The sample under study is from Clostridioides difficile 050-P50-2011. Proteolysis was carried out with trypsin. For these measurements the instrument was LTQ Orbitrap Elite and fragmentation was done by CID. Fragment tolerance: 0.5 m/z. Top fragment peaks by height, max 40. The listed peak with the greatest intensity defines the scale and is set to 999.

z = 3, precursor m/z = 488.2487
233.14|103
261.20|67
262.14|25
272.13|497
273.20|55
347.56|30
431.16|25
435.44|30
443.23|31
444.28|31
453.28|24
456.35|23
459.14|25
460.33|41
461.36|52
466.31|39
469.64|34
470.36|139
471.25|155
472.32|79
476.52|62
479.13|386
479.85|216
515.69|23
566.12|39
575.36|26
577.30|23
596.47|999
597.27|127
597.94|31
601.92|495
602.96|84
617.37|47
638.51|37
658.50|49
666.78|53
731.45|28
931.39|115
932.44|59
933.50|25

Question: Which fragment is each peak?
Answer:
  272.13 y2 +PR
  601.92 y10^2
  658.50 y11^2 +L
  261.20 b2 +FL
  461.36 b4 +AE
  575.36 b5 +N
  596.47 b10^2
  443.23 b4-18
  233.14 a2

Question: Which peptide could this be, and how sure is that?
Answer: FLAENPKEFDPR
Estimated confidence: 99%
Close rivals: none in contention

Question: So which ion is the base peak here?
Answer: The peak at m/z 596.47 belongs to b10^2, i.e. the first 10 residues (FLAENPKEFD), charge 2+.